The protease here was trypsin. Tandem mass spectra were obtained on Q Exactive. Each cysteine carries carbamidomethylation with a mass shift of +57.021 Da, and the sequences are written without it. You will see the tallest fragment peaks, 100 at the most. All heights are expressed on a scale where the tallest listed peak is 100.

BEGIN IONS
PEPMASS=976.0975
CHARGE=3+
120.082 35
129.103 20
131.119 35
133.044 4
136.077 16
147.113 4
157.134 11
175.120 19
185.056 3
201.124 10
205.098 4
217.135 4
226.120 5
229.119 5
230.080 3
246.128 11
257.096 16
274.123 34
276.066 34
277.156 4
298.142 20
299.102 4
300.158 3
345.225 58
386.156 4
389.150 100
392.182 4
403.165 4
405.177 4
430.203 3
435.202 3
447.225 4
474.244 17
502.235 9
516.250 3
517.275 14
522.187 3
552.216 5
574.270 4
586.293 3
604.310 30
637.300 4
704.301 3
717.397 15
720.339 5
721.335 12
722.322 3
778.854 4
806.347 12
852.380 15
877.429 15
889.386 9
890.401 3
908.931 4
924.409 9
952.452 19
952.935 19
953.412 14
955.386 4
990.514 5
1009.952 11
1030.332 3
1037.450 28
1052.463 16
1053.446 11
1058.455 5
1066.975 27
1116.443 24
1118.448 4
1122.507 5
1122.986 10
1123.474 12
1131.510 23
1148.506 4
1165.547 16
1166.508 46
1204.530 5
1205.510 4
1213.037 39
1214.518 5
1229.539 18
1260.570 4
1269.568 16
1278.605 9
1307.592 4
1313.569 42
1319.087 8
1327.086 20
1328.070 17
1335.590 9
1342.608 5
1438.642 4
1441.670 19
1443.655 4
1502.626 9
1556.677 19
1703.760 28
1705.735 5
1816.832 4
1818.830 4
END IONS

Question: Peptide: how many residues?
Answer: It has 24 residues.

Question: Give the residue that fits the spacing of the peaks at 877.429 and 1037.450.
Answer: It works out to 160.021, which fits cysteine (C) with carbamidomethylation (residue mass 160.031).

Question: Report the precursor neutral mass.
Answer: 2925.271 Da, calculated as (m/z − 1.00728) × 3.

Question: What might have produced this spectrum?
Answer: LCDLYENDSIFDKFECCLSGDGLR - 0.99

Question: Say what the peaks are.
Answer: y1 (175.120) | y3 (345.225) | y5 (517.275) | y6 (604.310) | y7 (717.397) | y8 (877.429) | y9 (1037.450) | y10 (1166.508) | y11 (1313.569) | y12 (1441.670) | y12^2 (721.335) | y13 (1556.677) | y13^2 (778.854) | y14 (1703.760) | y14^2 (852.380) | y15 (1816.832) | y15^2 (908.931) | y16^2 (952.452) | y17^2 (1009.952) | y18^2 (1066.975) | y19^2 (1131.510) | y20^2 (1213.037) | y21^2 (1269.568) | y22^2 (1327.086) | b2 (274.123) | b3 (389.150) | b4 (502.235) | b19^2 (1205.510) | y6-H2O (586.293) | y8-H2O^2 (430.203) | y18-NH3^2 (1058.455) | y19-H2O^2 (1122.507) | y19-NH3^2 (1122.986) | y20-NH3^2 (1204.530) | y21-H2O^2 (1260.570) | a2 (246.128) | internal-SI (201.124) | internal-DL (229.119) | internal-ND (230.080) | internal-CD (276.066) | internal-LY (277.156) | internal-DLY (392.182) | internal-YEND (522.187) | internal-CDLY (552.216) | imm. F (120.082) | imm. C(cam) (133.044) | imm. Y (136.077)

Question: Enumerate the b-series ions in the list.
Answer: b2, b3, b4 and b19.

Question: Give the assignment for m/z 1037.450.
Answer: Identity of m/z 1037.450: y9 - the last 9 residues (CCLSGDGLR), charge 1+.